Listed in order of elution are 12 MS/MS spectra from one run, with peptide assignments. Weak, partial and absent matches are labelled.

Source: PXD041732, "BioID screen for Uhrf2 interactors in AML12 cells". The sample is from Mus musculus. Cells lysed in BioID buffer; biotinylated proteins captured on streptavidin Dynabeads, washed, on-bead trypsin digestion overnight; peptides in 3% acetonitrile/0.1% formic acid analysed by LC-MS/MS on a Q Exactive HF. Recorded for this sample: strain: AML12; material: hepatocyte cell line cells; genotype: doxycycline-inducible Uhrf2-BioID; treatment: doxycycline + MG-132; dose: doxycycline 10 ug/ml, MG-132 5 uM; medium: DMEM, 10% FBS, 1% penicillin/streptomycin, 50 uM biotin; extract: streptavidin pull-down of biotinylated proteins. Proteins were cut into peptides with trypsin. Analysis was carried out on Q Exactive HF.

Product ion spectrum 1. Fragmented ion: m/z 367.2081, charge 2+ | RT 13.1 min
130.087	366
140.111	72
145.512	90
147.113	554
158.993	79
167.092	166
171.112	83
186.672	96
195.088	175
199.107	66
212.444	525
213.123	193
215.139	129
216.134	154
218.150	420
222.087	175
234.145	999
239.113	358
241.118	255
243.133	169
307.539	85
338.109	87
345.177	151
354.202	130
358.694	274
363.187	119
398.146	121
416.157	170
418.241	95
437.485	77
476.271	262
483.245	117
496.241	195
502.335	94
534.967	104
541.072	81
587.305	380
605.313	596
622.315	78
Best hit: none found

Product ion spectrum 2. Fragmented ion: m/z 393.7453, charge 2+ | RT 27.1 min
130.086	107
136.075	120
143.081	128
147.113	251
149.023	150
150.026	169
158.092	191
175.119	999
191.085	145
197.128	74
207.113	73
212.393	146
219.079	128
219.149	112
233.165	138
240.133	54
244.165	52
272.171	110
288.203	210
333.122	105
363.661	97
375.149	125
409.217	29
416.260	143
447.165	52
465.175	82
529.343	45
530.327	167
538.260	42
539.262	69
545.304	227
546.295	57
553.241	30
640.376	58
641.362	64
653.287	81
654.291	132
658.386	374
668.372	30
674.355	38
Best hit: KLEAGIR, probability 0.90
Formula: C34H63N11O10
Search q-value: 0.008
Explained peaks: 158.092: y1-NH3, 175.119: y1, 288.203: y2, 416.260: y4, 545.304: y5, 640.376: y6-H2O, 641.362: y6-NH3, 658.386: y6

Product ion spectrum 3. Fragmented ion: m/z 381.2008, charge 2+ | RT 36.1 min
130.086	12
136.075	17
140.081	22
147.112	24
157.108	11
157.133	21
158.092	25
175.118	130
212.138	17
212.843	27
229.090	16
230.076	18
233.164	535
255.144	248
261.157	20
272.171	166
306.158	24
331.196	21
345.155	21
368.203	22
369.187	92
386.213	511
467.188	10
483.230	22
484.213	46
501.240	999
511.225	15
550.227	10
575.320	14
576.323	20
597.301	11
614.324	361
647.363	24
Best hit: not identified

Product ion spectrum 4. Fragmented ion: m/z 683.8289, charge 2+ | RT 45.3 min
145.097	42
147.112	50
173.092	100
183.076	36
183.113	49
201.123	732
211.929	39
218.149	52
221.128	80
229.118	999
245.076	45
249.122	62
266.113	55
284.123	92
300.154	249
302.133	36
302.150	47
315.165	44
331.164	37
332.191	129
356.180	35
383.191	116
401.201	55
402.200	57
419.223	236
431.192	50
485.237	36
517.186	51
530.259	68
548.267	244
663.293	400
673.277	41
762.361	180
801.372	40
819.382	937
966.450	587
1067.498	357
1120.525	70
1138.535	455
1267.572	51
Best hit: not identified

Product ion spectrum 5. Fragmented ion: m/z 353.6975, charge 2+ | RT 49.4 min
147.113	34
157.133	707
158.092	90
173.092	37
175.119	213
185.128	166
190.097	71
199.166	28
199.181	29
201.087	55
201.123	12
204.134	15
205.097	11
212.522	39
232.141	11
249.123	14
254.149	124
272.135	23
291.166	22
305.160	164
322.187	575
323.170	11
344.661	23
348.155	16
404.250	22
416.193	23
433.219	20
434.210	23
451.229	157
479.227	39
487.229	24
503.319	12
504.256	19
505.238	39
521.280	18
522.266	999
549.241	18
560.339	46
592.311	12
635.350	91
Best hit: no peptide assigned

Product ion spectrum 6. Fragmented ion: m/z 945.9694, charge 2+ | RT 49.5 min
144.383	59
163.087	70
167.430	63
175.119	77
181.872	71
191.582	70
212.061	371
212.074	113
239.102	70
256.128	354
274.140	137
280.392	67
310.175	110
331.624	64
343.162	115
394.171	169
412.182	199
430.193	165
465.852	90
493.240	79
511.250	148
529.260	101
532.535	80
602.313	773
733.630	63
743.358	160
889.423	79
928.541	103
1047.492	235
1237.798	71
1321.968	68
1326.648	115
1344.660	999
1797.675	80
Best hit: SSVSSVPSLGTATDPEASAK, probability 0.90
Formula: C78H131N21O33
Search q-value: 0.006
Explained peaks: 256.128: b3-H2O, 274.140: b3, 343.162: b4-H2O, 430.193: b5-H2O, 529.260: b6-H2O, 602.313: y6, 889.423: y9, 1047.492: y11, 1326.648: y14-H2O, 1344.660: y14

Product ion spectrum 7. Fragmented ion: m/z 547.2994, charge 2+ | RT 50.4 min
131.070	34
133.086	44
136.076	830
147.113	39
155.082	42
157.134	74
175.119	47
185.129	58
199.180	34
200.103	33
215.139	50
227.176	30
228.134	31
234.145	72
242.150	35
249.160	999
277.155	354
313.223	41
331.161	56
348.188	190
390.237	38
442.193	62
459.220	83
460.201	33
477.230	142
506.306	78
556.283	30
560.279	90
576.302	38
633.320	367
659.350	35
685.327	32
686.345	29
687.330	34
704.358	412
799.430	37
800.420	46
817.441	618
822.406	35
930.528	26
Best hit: no peptide assigned

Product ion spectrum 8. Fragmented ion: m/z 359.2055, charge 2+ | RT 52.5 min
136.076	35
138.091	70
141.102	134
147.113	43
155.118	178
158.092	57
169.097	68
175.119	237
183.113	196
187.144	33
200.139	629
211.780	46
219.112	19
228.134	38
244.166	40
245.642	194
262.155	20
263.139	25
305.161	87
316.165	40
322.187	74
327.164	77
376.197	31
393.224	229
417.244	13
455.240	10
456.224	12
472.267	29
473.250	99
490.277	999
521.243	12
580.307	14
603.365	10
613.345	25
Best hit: unidentified

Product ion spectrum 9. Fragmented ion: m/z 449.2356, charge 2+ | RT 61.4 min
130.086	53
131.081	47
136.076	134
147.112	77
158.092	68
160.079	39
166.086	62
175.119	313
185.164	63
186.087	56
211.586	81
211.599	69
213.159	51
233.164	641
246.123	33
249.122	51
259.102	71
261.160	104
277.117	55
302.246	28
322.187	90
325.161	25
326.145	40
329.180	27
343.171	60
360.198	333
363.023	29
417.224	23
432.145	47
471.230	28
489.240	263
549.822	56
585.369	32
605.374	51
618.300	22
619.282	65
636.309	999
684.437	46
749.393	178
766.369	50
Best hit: unidentified

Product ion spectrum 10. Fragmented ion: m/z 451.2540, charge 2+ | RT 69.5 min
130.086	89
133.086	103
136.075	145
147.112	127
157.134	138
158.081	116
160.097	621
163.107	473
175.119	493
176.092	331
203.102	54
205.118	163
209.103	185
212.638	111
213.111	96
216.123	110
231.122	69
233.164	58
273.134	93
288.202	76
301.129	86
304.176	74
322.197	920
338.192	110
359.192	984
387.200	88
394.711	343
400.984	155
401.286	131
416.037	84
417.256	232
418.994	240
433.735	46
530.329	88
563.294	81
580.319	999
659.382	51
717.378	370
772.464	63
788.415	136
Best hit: LEEELLR, probability 0.90
Formula: C39H68N10O14
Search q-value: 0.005
Explained peaks: 175.119: y1, 288.202: y2, 394.711: y6(2+), 401.286: y3, 530.329: y4, 788.415: y6

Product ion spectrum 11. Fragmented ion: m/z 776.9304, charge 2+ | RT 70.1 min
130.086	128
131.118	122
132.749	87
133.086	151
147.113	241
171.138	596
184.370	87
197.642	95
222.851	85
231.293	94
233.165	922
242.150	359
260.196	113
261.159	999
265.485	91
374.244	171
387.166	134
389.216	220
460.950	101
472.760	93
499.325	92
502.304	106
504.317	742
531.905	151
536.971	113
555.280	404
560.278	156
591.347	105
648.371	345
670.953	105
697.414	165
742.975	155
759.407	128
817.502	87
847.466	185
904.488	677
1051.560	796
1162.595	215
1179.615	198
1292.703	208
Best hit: no peptide assigned

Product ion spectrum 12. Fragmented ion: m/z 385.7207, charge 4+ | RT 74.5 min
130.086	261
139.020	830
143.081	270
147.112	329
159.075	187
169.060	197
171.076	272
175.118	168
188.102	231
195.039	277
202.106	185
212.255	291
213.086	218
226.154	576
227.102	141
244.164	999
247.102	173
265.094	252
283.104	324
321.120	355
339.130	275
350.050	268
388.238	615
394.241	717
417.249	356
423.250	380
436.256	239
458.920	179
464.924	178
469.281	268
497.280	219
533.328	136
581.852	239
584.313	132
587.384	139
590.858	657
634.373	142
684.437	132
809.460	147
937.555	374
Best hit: NTGSPDRKPSKKPK, probability 0.90
Formula: C65H114N22O21
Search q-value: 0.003
Explained peaks: 130.086: y1-NH3, 147.112: y1, 188.102: a2, 226.154: y2-H2O, 244.164: y2, 394.241: y10(3+), 423.250: y11(3+), 497.280: int(PDRK), 533.328: y9-H2O(2+), 581.852: y10-H2O(2+), 587.384: y5, 590.858: y10(2+), 634.373: y11(2+), 684.437: y6